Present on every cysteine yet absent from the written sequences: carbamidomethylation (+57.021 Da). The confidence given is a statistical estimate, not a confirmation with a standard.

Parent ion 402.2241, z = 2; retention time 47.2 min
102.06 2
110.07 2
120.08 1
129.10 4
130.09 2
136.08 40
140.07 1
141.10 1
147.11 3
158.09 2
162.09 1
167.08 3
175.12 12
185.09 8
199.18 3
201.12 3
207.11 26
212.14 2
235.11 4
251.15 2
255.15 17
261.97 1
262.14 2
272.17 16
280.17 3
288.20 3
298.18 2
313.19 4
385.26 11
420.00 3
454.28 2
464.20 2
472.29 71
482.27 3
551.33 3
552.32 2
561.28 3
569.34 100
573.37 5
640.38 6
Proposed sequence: YAPSIPR
Confidence: very strong, 99%
Modifications: none
Chemical formula: C37H58N10O10
Calculated monoisotopic mass: 802.4337 Da
Share of listed intensity explained: 87%
Bonds covered: 6 of 6
Protein match: Malate dehydrogenase (g.25385, A0A1B6GDQ8)
Identified fragments: [(175.12, "y1"), (272.17, "y2"), (385.26, "y3"), (472.29, "y4"), (569.34, "y5"), (640.38, "y6"), (235.11, "b2"), (158.09, "y1-NH3"), (255.15, "y2-NH3"), (454.28, "y4-H2O"), (551.33, "y5-H2O"), (552.32, "y5-NH3"), (207.11, "a2"), (167.08, "PS-H2O internal"), (185.09, "PS internal"), (201.12, "SI internal"), (280.17, "PSI-H2O internal"), (298.18, "PSI internal"), (136.08, "immonium Y")]

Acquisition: The sample: organism: Lepyronia quadrangularis; material: spermatostyles (pooled from several males); extract: SDS-PAGE gel slice, in-gel tryptic digest; fraction: gel slice 2. Proteins were cut into peptides with trypsin. The instrument was Orbitrap Fusion Lumos.